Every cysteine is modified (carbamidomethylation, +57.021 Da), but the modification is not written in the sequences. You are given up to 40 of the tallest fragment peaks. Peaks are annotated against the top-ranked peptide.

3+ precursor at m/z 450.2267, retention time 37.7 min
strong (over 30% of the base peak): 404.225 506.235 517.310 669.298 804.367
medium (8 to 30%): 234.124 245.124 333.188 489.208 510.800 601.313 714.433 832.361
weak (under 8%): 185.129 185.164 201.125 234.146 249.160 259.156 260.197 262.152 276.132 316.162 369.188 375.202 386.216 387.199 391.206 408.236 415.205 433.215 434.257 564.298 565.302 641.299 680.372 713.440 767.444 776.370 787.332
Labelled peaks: 185.13 [IA internal]; 245.12 [y2-17]; 259.16 [y5^2]; 262.15 [y2]; 316.16 [y3-17]; 333.19 [y3]; 386.22 [y4-18]; 387.20 [y4-17]; 391.21 [b3]; 404.23 [y4]; 489.21 [b4-17]; 506.24 [b4]; 517.31 [y5]; 641.30 [a5]; 669.30 [b5]; 680.37 [y6]; 804.37 [a6]; 832.36 [b6]
Peptide call: RFSDYYIAASR
Confidence: almost certain, 99%
Modifications: none | Calculated mass: 1347.6571 Da | Mass error: +0.8 ppm | Intensity explained: 77% | Bond coverage: 7 of 10 | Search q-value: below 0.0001 | Residues the ladder does not order: R1-S3, S10-R11

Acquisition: Origin (species): Leishmania mexicana MHOM/GT/2001/U1103. The sample: strain: MHOM/GT/2001/U1103 Cas9 T7; material: flagellar skeletons (axonemes) of promastigotes; genotype: parental (Cas9 T7); extract: detergent- and salt-insoluble flagellar skeleton fraction. enzyme=trypsin. Mass spectrometer: Q Exactive. Fragmentation method: HCD.